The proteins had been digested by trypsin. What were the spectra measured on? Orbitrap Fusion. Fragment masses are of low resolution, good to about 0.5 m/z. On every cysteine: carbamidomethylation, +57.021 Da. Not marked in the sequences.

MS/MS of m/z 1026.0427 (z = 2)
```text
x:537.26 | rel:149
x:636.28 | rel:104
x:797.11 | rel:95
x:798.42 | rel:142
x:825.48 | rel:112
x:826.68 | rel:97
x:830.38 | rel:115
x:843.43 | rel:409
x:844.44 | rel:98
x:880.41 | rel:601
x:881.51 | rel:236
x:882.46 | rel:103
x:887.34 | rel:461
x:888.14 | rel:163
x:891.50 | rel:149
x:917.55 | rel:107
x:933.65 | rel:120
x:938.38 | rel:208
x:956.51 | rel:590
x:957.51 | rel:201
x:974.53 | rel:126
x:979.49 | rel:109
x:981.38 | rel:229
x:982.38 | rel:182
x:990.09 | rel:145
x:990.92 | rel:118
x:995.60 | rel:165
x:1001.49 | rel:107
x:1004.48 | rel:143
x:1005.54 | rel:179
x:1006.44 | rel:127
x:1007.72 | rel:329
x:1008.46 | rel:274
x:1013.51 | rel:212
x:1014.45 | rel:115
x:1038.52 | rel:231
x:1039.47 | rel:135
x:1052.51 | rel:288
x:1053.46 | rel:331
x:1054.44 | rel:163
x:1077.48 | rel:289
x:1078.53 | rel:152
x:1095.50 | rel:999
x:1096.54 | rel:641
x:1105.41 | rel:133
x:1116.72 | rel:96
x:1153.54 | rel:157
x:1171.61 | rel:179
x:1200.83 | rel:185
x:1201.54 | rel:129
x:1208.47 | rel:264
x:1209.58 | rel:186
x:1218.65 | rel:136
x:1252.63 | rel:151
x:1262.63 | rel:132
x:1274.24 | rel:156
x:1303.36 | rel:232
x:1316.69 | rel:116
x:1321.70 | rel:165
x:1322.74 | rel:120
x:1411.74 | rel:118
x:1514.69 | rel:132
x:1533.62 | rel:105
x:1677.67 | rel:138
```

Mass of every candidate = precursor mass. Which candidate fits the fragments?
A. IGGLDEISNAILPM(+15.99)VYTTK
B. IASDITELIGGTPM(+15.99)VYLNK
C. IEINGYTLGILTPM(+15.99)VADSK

(B)

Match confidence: 0.99
Annotated peaks:
537.26  y4
636.28  y5
825.48  b8-H2O
843.43  b8
844.44  b8 iso1
880.41  y7
881.51  y7 iso1
956.51  b9
957.51  b9 iso1
981.38  y8
982.38  y8 iso1
995.60  b10-H2O
1013.51  b10
1014.45  b10 iso1
1038.52  y9
1039.47  y9 iso1
1052.51  b11-H2O
1077.48  y10-H2O
1095.50  y10
1096.54  y10 iso1
1153.54  b12-H2O
1171.61  b12
1208.47  y11
1209.58  y11 iso1
1321.70  y12
1322.74  y12 iso1
1514.69  b15
1677.67  b16